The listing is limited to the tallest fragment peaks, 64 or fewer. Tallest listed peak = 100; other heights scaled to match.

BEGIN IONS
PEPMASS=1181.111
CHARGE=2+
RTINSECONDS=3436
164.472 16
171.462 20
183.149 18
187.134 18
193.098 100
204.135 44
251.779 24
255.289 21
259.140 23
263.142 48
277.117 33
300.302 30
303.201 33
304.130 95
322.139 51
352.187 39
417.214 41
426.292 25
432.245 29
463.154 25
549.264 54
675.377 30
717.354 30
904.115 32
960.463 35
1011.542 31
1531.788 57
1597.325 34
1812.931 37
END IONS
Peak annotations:
| m/z | ion |
|---|---|
| 193.098 | a1 |
| 204.135 | y2 |
| 303.201 | y3 |
| 304.130 | b2-H2O |
| 322.139 | b2 |
| 417.214 | b3-H2O |
| 432.245 | y4 |
| 549.264 | b4 |
| 675.377 | y7 |
| 717.354 | b6 |
| 1011.542 | y20-H2O++ |
| 1531.788 | y15 |
| 1812.931 | y18 |
Candidates:
- [+57.0215]-YTINPAIAHGISEYVGSVEVGK (40%)
- something else (60%)

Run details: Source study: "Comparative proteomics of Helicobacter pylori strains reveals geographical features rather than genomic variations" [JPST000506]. Sample conditions: organism: Helicobacter pylori. The enzyme used for digestion was trypsin.